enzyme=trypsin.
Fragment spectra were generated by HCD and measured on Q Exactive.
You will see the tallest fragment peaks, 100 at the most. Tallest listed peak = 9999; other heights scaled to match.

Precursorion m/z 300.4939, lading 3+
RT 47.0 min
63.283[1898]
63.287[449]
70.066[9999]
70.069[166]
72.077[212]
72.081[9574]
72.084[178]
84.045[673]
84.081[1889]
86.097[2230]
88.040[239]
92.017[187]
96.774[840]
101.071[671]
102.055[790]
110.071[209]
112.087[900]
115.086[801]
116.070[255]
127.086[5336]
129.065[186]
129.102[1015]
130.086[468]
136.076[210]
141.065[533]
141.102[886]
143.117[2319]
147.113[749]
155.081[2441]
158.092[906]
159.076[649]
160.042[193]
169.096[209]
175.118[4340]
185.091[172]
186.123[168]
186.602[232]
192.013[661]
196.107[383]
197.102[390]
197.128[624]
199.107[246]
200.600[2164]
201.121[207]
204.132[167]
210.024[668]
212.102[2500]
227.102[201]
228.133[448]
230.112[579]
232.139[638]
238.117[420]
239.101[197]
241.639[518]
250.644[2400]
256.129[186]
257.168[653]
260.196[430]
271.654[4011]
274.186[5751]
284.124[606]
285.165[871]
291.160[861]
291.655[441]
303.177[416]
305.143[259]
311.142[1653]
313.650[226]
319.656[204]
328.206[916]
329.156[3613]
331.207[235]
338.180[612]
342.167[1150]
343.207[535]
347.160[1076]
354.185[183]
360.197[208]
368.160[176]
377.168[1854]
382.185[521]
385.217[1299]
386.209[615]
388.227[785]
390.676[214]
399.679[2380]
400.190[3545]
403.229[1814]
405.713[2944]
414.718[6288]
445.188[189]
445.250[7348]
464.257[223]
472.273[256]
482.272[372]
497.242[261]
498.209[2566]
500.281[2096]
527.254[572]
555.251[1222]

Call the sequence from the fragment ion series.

The neutral mass is 898.460 Da for the 3+ precursor at m/z 300.4939.

y fragments, read from the C-terminus, starting with one water and one proton (19.018):
y1 175.118: +156.100 = R
y2 274.186: +99.068 = V
y3 403.229: +129.043 = E
y4 500.281: +97.052 = P
The gap from the last y ion to the whole peptide (MH+) is 399.19, which corresponds to a gap, left open

b ladder from the N-terminus, baseline proton = 1.007:
b? 129.065: +128.058 = a gap that fits Q, or A + G (order open)
b? 285.165: +156.100 = R
b? 400.190: +115.025 = D
b? 497.242: +97.052 = P
Whole peptide (MH+, less water) minus the last b ion: 384.21 = a gap, left open

These steps get as far as (128.058 Da)RDPEVR, leaving the gaps open.

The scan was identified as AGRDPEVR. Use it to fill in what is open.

- AG: calculated 128.059, observed 128.058
Calculated mass 898.462 Da; observed 898.460 Da.

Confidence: 99%
Fragment ions: 70.066 -> Imm-P, 72.081 -> Imm-V, 84.045 -> Imm-E-H2O, 88.040 -> Imm-D, 101.071 -> a2, 102.055 -> Imm-E, 112.087 -> Imm-R-NH3, 129.065 -> b2, 158.092 -> y1-NH3, 175.118 -> y1, 199.107 -> internal-PE-CO, 200.600 -> b4++, 227.102 -> internal-PE, 241.639 -> y4-H2O++, 250.644 -> y4++, 257.168 -> a3, 274.186 -> y2, 285.165 -> b3, 313.650 -> b6++, 329.156 -> internal-GRD, 382.185 -> b4-H2O, 385.217 -> y3-H2O, 386.209 -> y6++, 400.190 -> b4, 403.229 -> y3, 405.713 -> y7-H2O++, 414.718 -> y7++, 482.272 -> y4-H2O, 497.242 -> b5, 500.281 -> y4